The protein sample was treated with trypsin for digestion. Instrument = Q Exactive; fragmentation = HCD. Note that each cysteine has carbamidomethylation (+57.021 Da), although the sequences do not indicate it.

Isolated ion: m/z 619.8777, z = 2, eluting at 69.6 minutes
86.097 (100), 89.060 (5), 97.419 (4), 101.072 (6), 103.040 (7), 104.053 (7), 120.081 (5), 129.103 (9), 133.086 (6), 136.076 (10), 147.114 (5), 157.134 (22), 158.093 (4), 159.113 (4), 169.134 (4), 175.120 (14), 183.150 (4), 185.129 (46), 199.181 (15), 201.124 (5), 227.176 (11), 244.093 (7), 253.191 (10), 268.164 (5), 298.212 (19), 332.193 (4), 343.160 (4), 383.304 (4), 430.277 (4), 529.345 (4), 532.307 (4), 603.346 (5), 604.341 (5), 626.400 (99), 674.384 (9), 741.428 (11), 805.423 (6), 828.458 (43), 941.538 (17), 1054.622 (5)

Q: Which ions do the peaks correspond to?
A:
imm L/I 86.097
a2 157.134
y1-NH3 158.093
y1 175.120
b2 185.129
internal LL-CO 199.181
internal LS 201.124
internal LL 227.176
internal PVA 268.164
b3 298.212
y4 430.277
y5 529.345
y6 626.400
y7 741.428
y8 828.458
y9 941.538
y10 1054.622

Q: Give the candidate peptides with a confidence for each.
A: LALLSDPVALAR 0.99

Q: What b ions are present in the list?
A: b2 and b3.

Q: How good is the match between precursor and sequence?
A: Calculated m/z: 619.8770; error: +1.1 ppm.

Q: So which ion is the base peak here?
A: At m/z 86.097 the ion is imm L/I, which denotes the immonium ion of leucine or isoleucine.